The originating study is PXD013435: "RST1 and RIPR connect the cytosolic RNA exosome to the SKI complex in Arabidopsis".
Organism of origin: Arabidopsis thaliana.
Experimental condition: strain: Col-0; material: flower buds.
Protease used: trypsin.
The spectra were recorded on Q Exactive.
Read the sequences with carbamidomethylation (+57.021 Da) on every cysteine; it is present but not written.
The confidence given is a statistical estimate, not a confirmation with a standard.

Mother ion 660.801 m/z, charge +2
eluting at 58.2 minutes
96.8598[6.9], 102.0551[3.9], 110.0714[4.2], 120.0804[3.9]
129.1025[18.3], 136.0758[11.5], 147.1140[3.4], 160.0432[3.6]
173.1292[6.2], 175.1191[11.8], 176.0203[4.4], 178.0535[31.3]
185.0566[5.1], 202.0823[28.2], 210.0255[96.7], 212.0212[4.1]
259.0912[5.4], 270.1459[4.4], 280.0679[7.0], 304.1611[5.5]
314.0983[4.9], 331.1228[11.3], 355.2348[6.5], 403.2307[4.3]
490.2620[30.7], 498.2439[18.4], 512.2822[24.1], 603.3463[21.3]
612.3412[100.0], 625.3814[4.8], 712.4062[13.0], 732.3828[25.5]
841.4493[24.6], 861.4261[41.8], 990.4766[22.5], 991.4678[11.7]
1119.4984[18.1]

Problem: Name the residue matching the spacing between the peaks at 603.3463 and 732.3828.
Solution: The gap is 129.0365, which matches glutamate (E), residue mass 129.0426.

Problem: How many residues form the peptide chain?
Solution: Its length is 11 residues.

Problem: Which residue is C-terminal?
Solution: Arginine (R)

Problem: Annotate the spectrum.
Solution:
102.06 → imm. E
175.12 → y1
185.06 → b2-NH3
202.08 → b2
304.16 → y2
314.10 → b3-NH3
331.12 → b3
403.23 → y3
490.26 → y4
603.35 → y5
732.38 → y6
861.43 → y7
990.48 → y8

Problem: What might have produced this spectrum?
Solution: SNEEEEISVER
P(correct): 0.99
Competing matches: none close

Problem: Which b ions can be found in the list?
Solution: b2 and b3.

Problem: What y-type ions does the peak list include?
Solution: y1, y2, y3, y4, y5, y6, y7 and y8.